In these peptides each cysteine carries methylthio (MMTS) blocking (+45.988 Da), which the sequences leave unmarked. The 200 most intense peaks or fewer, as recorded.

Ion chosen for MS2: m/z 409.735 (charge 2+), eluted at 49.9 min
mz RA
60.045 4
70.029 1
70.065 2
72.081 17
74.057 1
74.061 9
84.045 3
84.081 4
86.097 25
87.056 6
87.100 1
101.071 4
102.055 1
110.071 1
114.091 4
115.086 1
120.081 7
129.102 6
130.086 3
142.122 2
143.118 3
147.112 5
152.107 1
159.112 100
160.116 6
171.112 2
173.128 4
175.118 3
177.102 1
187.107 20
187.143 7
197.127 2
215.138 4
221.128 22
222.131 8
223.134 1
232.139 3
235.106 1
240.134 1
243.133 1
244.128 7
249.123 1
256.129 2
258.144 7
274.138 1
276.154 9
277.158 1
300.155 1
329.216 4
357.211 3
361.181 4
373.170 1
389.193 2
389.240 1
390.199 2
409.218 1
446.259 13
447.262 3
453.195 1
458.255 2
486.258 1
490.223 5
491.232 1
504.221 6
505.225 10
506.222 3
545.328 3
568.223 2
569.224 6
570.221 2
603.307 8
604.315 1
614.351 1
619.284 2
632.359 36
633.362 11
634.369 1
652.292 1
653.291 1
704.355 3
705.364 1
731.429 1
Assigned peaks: 147.11 y1 | 276.15 y2 | 389.24 y3 | 446.26 y4 | 545.33 y5 | 632.36 y6 | 731.43 y7 | 187.11 b2 | 274.14 b3 | 129.10 y1-H2O | 130.09 y1-NH3 | 258.14 y2-H2O | 614.35 y6-H2O | 357.21 y7-H2O 2+ | 256.13 b3-H2O | 60.05 a1 | 159.11 a2 | 143.12 internal-GI-CO | 171.11 internal-GI | 215.14 internal-IE-CO | 243.13 internal-IE | 244.13 internal-SVG | 300.16 internal-GIE | 72.08 immonium V | 84.05 immonium E-H2O | 84.08 immonium K-NH3 | 86.10 immonium L/I | 102.06 immonium E | 87.10 immonium L/I iso1 | 160.12 a2 iso1 | 277.16 y2 iso1 | 447.26 y4 iso1 | 633.36 y6 iso1 | 634.37 y6 iso2
Top hit: SVSVGIEK (confidence 99%)
Elemental formula: C35H63N9O13 | Matched intensity: 65% | Bond coverage: 7 of 7 | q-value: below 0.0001 | Observed mass: 817.455 Da | Residues whose order the peaks leave open: none

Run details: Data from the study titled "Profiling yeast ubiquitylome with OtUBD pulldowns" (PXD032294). Source organism: Saccharomyces cerevisiae. The digesting enzyme was trypsin. Acquisition instrument: Q Exactive.